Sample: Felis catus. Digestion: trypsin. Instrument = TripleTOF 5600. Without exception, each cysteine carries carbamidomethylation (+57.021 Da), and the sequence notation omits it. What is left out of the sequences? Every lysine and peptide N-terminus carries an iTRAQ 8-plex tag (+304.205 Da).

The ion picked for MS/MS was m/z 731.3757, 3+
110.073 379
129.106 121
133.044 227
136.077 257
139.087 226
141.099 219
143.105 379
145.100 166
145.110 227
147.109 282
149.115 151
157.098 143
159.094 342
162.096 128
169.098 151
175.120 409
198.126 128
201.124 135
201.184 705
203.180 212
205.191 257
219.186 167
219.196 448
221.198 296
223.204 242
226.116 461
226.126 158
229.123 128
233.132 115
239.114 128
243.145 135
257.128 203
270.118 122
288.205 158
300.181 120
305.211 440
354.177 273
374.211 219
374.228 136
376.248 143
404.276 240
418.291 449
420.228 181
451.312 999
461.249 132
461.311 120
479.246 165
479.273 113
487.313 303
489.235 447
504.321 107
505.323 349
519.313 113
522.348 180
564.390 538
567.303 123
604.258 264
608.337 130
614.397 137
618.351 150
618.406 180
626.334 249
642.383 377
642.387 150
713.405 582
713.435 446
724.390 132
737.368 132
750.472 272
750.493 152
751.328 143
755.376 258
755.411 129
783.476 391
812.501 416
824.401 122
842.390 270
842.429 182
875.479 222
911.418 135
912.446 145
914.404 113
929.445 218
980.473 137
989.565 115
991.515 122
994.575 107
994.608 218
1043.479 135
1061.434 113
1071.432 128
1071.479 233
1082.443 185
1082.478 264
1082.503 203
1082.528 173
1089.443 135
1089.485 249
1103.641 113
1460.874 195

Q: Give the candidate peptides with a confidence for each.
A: SSFESSCPQQWIK, 0.99

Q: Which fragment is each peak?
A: 451.312 (y1); 564.390 (y2); 750.472 (y3); 1103.641 (y6); 479.273 (b2); 626.334 (b3); 755.376 (b4); 842.429 (b5); 929.445 (b6); 1089.485 (b7); 989.565 (y5-NH3); 608.337 (b3-H2O); 737.368 (b4-H2O); 824.401 (b5-H2O); 911.418 (b6-H2O); 1071.479 (b7-H2O); 159.094 (immonium W); 305.211 (whole tag)

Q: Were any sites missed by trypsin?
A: None were missed.

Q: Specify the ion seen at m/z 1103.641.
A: That's y6 at m/z 1103.641, in other words the last 6 residues (PQQWIK), charge 1+.

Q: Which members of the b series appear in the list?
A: b2, b3, b4, b5, b6 and b7.

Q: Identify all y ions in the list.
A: y1, y2, y3 and y6.